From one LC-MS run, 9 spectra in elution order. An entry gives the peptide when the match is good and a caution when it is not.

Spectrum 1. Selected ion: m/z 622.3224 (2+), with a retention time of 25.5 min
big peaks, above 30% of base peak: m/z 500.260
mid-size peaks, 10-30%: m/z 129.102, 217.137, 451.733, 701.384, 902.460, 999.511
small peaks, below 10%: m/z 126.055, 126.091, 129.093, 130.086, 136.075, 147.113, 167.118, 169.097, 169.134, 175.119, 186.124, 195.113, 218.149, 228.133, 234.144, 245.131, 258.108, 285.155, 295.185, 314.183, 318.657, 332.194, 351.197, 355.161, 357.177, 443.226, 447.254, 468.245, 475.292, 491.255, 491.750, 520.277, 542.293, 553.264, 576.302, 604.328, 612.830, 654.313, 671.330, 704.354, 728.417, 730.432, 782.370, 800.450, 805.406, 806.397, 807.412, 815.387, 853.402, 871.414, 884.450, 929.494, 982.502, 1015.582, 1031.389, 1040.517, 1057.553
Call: LMPPTQETQAK [very strong]
Peaks accounted for: 129.10 (y1-H2O), 130.09 (y1-NH3), 147.11 (y1), 167.12 (internal PP-CO), 195.11 (internal PP), 217.14 (a2), 218.15 (y2), 245.13 (b2), 258.11 (internal QE), 447.25 (y4), 451.73 (y8++), 491.26 (y9-H2O++), 491.75 (y9-NH3++), 500.26 (y9++), 553.26 (internal PPTQE), 576.30 (y5), 654.31 (internal PPTQET), 704.35 (y6), 805.41 (y7), 884.45 (y8-H2O), 902.46 (y8), 999.51 (y9)

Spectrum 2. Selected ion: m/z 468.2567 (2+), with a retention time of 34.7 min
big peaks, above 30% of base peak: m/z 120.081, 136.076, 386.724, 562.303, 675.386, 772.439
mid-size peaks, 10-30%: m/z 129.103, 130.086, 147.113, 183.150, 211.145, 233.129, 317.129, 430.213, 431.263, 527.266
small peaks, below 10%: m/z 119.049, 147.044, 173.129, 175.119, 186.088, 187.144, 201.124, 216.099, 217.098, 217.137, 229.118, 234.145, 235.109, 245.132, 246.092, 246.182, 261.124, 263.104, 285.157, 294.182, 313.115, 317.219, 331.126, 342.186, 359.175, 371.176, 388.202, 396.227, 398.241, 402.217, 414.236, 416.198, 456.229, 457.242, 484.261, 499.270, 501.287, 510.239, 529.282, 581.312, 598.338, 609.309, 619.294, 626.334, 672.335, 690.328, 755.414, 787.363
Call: YPLMNAVK [very strong]
Peaks accounted for: 129.10 (y1-H2O), 130.09 (y1-NH3), 136.08 (immonium Y), 147.11 (y1), 183.15 (internal PL-CO), 186.09 (internal NA), 211.15 (internal PL), 217.14 (internal LM-CO), 233.13 (a2), 245.13 (internal LM), 246.09 (internal MN), 246.18 (y2), 261.12 (b2), 285.16 (internal NAV), 317.13 (internal MNA), 317.22 (y3), 342.19 (internal PLM), 359.18 (internal LMN), 386.72 (y7++), 414.24 (y4-NH3), 416.20 (internal MNAV), 430.21 (internal LMNA), 431.26 (y4), 456.23 (internal PLMN), 527.27 (internal PLMNA), 562.30 (y5), 619.29 (b5), 626.33 (internal PLMNAV), 675.39 (y6), 690.33 (b6), 755.41 (y7-NH3), 772.44 (y7)

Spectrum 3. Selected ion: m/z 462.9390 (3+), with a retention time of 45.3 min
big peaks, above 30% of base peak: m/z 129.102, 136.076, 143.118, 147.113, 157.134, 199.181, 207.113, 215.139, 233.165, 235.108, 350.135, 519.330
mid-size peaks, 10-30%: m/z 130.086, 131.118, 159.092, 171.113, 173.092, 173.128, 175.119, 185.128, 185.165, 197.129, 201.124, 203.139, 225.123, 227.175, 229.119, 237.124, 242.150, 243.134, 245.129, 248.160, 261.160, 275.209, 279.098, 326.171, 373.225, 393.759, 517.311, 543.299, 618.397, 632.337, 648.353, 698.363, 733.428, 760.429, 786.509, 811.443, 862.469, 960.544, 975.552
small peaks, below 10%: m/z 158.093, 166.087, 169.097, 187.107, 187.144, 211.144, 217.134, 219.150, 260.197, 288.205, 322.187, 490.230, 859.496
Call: ALEITVKDLQTR [strong]
Peaks accounted for: 157.13 (a2), 158.09 (y1-NH3), 175.12 (y1), 185.13 (b2), 517.31 (y4), 632.34 (y5), 760.43 (y6), 859.50 (y7), 960.54 (y8)

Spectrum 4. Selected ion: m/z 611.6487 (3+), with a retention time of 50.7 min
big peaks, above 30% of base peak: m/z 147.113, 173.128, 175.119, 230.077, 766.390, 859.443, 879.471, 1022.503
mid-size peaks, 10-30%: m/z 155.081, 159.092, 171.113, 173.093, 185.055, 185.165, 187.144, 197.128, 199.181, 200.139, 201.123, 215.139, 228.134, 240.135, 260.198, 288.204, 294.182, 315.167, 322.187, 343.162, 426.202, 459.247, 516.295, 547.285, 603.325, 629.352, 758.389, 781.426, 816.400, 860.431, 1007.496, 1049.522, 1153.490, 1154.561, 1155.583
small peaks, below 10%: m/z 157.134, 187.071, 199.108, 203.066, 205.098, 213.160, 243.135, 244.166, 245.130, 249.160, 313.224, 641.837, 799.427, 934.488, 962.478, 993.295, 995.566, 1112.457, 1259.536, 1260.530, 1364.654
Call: IGGIQDNIYTEGLHFR [very strong]
Peaks accounted for: 171.11 (b2), 175.12 (y1), 200.14 (a3), 228.13 (b3), 322.19 (y2), 343.16 (internal DNI), 459.25 (y3), 629.35 (y5), 758.39 (y6), 859.44 (y7), 860.43 (y15++), 1022.50 (y8), 1364.65 (y11)

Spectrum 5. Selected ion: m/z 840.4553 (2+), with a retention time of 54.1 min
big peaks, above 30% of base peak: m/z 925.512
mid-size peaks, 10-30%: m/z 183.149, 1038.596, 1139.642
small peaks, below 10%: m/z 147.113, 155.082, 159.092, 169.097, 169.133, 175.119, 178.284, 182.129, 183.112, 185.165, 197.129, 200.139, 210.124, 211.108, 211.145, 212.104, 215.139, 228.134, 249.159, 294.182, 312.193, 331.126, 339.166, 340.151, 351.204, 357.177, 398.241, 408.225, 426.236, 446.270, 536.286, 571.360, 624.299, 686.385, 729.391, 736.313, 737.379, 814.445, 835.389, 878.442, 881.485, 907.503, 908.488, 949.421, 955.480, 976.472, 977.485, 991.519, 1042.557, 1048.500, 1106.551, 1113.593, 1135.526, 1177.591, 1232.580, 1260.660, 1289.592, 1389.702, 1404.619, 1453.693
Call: DTGGPITIPVGPETLGR [strong]
Peaks accounted for: 155.08 (internal GP), 169.13 (internal PV-CO), 175.12 (y1), 183.15 (internal PI-CO), 197.13 (internal PV), 211.15 (internal PI), 212.10 (internal GGP), 215.14 (internal IT), 294.18 (internal PIT-H2O), 312.19 (internal PIT), 331.13 (b4), 351.20 (internal PVGP), 446.27 (y4), 624.30 (b7-H2O), 729.39 (y7), 737.38 (b8-H2O), 907.50 (y9-H2O), 908.49 (y9-NH3), 925.51 (y9), 1038.60 (y10), 1139.64 (y11)

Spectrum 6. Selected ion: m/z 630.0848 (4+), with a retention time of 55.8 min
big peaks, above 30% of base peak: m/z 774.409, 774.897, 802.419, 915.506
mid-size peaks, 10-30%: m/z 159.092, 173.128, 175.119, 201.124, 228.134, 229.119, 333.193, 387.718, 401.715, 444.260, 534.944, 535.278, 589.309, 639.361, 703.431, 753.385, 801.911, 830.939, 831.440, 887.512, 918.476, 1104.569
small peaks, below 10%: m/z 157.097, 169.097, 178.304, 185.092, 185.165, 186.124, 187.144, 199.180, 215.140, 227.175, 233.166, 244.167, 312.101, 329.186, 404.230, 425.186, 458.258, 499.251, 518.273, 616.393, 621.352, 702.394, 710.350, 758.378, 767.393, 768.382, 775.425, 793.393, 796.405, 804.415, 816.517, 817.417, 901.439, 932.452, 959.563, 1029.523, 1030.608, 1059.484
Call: LSNRPAYLPSEGKSVTDIANAWK [very strong]
Peaks accounted for: 157.10 (internal PS-CO), 159.09 (immonium W), 169.10 (internal PA), 173.13 (a2), 185.09 (internal PS), 186.12 (internal GK), 201.12 (b2), 229.12 (internal DI), 333.19 (y2), 401.72 (b7++), 404.23 (y3), 458.26 (b8++), 499.25 (internal PSEGK), 518.27 (y4), 534.94 (y15+++), 535.28 (y15+++ isotope), 589.31 (y5), 621.35 (b6-H2O), 639.36 (b6), 702.39 (y6), 753.39 (y14++), 793.39 (y15-NH3++), 801.91 (y15++), 802.42 (b7), 817.42 (y7), 887.51 (a8), 901.44 (y8-NH3), 915.51 (b8), 918.48 (y8), 1104.57 (y10)

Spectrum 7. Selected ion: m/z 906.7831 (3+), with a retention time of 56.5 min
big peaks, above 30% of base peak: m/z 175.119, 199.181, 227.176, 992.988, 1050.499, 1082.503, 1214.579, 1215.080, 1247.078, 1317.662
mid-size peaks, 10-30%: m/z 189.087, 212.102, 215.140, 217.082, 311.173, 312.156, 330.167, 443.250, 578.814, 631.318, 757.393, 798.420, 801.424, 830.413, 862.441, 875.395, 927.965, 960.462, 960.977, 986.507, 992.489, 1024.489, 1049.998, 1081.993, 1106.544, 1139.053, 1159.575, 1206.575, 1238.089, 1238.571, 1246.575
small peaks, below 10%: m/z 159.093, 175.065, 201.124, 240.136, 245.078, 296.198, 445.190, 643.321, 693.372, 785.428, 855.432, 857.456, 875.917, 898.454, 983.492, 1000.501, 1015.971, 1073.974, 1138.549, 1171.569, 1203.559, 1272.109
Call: IISEIDEMQM(ox)QVERAQGLANAAER [moderate]; or IISEIDEM(ox)QMQVERAQGLANAAER [very weak]
Peaks accounted for for the leading candidate: 175.12 (y1), 199.18 (a2), 227.18 (b2), 296.20 (b3-H2O), 312.16 (internal ISE-H2O), 330.17 (internal ISE), 443.25 (b4), 445.19 (internal SEID), 578.81 (y11++), 631.32 (y6), 798.42 (y15-CH4SO++), 801.42 (y8), 830.41 (y15++), 983.49 (y10-NH3), 992.49 (y18-CH4SO++), 992.99 (y18-CH4SO++ isotope), 1000.50 (y10), 1015.97 (y18-NH3++), 1024.49 (y18++), 1050.00 (y19-CH4SO++), 1050.50 (y19-CH4SO++ isotope), 1081.99 (y19++), 1082.50 (y19++ isotope), 1106.54 (y20-CH4SO++), 1138.55 (y20++), 1139.05 (y20++ isotope), 1214.58 (y22-CH4SO++), 1215.08 (y22-CH4SO++ isotope), 1246.58 (y22++), 1247.08 (y22++ isotope)

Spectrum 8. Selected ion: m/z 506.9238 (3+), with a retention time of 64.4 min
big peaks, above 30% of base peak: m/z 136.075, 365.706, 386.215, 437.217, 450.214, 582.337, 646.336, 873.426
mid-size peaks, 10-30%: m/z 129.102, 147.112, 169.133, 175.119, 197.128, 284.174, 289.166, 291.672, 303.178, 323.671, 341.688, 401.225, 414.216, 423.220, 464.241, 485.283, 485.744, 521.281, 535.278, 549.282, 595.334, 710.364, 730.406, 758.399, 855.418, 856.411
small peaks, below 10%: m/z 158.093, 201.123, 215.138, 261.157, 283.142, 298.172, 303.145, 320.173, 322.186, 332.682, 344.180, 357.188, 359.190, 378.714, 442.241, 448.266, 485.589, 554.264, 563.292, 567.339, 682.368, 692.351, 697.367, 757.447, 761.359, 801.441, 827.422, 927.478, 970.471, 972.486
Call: YRKFYDPVM(ox)GAR [very strong]
Peaks accounted for: 136.08 (immonium Y), 158.09 (y1-NH3), 169.13 (internal PV-CO), 175.12 (y1), 197.13 (internal PV), 289.17 (b4-H2O++), 291.67 (y6-CH4SO++), 298.17 (b4++), 303.15 (b2-NH3), 303.18 (y3), 320.17 (b2), 323.67 (y6++), 386.22 (y4-CH4SO), 437.22 (b6++), 448.27 (b3), 450.21 (y4), 485.28 (y5-CH4SO), 485.59 (precursor-CH4SO+++), 485.74 (b7++), 535.28 (b8++), 549.28 (y5), 554.26 (internal KFYD), 567.34 (a4), 582.34 (y6-CH4SO), 595.33 (b4), 646.34 (y6), 697.37 (y7-CH4SO), 730.41 (a5), 758.40 (b5), 761.36 (y7), 855.42 (b6-H2O), 873.43 (b6), 970.47 (b7)

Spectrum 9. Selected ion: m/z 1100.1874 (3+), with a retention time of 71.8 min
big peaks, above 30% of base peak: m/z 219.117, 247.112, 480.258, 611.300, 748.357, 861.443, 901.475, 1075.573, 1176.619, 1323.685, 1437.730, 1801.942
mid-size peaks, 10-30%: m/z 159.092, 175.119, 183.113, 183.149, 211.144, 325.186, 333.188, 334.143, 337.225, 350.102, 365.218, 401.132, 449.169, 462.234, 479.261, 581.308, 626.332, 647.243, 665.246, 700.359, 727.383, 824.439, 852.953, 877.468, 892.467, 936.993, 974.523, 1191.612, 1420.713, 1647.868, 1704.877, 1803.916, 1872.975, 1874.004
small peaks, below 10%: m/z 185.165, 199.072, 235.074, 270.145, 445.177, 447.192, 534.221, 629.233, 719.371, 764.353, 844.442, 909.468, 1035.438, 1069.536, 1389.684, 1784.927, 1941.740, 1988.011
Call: M(ox)VSDSELDSM(ox)LADAPGPINFTTLLHMFASR [very strong]
Peaks accounted for: 175.12 (y1), 183.11 (b2-CH4SO), 183.15 (internal PI-CO), 211.14 (internal PI), 219.12 (a2), 235.07 (internal SM(ox)), 247.11 (b2), 270.15 (b3-CH4SO), 325.19 (internal PIN), 333.19 (y3), 334.14 (b3), 350.10 (internal DSM(ox)), 365.22 (internal PGPI), 447.19 (internal M(ox)LAD), 449.17 (b4), 479.26 (internal PGPIN), 480.26 (y4), 611.30 (y5), 626.33 (internal PGPINF), 665.25 (b6), 719.37 (y12++), 748.36 (y6), 824.44 (y14++), 844.44 (y15-NH3++), 852.95 (y15++), 861.44 (y7), 892.47 (y16-H2O++), 901.48 (y16++), 936.99 (y17++), 974.52 (y8), 1075.57 (y9), 1176.62 (y10), 1323.69 (y11), 1420.71 (y12-NH3), 1437.73 (y12), 1647.87 (y14), 1704.88 (y15), 1784.93 (y16-NH3), 1801.94 (y16), 1872.98 (y17), 1988.01 (y18)

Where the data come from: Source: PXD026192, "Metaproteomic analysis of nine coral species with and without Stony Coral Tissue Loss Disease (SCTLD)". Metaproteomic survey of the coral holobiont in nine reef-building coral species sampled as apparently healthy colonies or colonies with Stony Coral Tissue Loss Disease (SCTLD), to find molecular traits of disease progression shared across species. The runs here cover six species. Conditions of this sample: organism: Pseudodiploria strigosa; material: coral nubbin (tissue with skeleton). Proteins were proteolysed with trypsin. For these measurements the instrument was Orbitrap Fusion Lumos.